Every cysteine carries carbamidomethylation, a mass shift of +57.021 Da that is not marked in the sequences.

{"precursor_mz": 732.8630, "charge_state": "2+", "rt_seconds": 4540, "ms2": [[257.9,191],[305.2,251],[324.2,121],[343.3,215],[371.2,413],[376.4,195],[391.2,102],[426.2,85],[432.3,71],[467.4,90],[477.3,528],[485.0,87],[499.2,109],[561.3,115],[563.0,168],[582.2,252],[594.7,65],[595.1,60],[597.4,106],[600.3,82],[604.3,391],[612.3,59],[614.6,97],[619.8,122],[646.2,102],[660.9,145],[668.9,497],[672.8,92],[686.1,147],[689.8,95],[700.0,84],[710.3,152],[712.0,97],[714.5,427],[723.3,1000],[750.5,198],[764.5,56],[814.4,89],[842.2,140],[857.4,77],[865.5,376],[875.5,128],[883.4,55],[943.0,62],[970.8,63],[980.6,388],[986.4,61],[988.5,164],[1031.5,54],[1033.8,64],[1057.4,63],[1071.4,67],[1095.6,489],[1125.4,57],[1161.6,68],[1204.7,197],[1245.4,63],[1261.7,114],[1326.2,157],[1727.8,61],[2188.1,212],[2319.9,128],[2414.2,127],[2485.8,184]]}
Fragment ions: 257.9 is b_3 | 305.2 is y_3 | 343.3 is a_4 | 371.2 is b_4 | 376.4 is y_4 | 467.4 is b_5-H2O | 477.3 is y_5 | 582.2 is b_6-H2O | 600.3 is b_6 | 604.3 is y_11++ | 660.9 is y_12++ | 689.8 is y_13++ | 750.5 is y_7 | 857.4 is b_8-H2O | 865.5 is y_8 | 875.5 is b_8 | 980.6 is y_9 | 988.5 is b_9 | 1071.4 is b_10-H2O | 1261.7 is b_12
ID: SGLINDDCITATGK
Confidence: 99%
Next best: none in contention
Calculated monoisotopic mass: 1463.6926 Da
Share of listed intensity explained: 40%
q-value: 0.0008
Protein's organism: Desulfonema magnum
Observed mass: 1463.711 Da
Order not shown by the fragments: G13-K14

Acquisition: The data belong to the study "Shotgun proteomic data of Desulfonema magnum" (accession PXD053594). In terms of species, the sample is from Desulfonema magnum str. Montpellier. The sample: material: cells; medium: benzoate; extract: whole-cell lysate, in-solution tryptic digest (shotgun). Proteolytic enzyme: trypsin. Instrument | Bruker Daltonics amaZon series. Fragment m/z values are accurate only to about 0.5.